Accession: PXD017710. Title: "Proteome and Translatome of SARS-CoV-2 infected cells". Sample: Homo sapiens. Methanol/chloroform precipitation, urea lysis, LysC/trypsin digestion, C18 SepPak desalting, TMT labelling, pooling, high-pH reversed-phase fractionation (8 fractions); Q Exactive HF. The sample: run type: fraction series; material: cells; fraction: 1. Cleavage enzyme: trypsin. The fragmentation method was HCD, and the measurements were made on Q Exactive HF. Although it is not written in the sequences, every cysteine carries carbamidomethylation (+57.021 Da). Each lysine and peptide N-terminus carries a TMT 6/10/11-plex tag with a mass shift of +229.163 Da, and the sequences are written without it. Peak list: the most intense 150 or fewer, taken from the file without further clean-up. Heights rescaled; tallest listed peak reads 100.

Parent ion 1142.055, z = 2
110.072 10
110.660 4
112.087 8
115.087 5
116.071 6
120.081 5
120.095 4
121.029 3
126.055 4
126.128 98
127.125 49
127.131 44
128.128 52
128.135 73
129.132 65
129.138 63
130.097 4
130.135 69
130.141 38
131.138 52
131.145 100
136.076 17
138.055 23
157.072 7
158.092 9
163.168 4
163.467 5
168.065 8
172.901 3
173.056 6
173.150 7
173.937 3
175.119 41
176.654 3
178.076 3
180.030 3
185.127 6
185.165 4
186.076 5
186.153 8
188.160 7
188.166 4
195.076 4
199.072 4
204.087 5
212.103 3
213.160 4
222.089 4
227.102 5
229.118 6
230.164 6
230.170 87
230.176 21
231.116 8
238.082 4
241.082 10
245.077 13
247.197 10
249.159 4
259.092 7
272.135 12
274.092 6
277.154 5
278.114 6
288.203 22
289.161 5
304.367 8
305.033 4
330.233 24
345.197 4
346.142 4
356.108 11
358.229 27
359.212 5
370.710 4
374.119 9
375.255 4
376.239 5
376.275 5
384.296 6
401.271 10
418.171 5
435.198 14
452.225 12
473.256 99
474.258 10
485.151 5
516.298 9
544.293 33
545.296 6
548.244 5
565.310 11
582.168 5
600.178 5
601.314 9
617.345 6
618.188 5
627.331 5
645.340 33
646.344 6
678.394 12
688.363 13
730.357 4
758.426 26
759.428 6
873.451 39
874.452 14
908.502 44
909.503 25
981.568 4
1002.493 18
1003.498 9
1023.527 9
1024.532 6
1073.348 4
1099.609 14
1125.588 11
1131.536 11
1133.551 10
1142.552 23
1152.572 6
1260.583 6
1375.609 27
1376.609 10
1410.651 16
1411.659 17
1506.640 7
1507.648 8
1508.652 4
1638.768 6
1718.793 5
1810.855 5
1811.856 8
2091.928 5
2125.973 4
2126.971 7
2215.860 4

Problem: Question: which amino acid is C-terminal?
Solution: R, that is, arginine.

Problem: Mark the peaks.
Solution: 175.119: y1+, 289.161: y2+, 452.225: y3+, 565.310: y4+, 678.394: y5+, 908.502: y7+, 1023.527: y8+, 1152.572: y9+, 1410.651: y11+, 1638.768: y13+, 1810.855: y15+, 358.229: b1+, 473.256: b2+, 544.293: b3+, 645.340: b4+, 758.426: b5+, 873.451: b6+, 1002.493: b7+, 1131.536: b8+, 1260.583: b9+, 1375.609: b10+, 1506.640: b11+, 1718.793: b13+, 158.092: y1-NH3+, 272.135: y2-NH3+, 435.198: y3-NH3+, 627.331: b4-H2O+, 330.233: a1+, 516.298: a3+, 617.345: a4+, 1133.551: precursor-NH3++, 185.165: int VI-CO, 213.160: int VI, 229.118: int LD, 231.116: int MV, 241.082: int EE-H2O, 245.077: int DE, 249.159: int IY-CO, 259.092: int EE, 277.154: int IY, 278.114: int YN, 346.142: int DMV, 356.108: int DEE-H2O, 374.119: int DEE, 112.087: imm R-NH3, 136.076: imm Y, 230.170: whole tag, 126.128: reporter, 127.125: reporter, 127.131: reporter, 128.128: reporter, 128.135: reporter, 129.132: reporter, 129.138: reporter, 130.135: reporter, 130.141: reporter, 131.138: reporter, 131.145: reporter, 474.258: b2+ M+1, 545.296: b3+ M+1, 646.344: b4+ M+1, 759.428: b5+ M+1, 874.452: b6+ M+1, 909.503: y7+ M+1, 1003.498: b7+ M+1, 1024.532: y8+ M+1, 1376.609: b10+ M+1, 1411.659: y11+ M+1, 1507.648: b11+ M+1, 1508.652: b11+ M+2, 1811.856: y15+ M+1

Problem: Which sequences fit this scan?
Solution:
* QDATLDEEEDMVIIYNR, probability 99%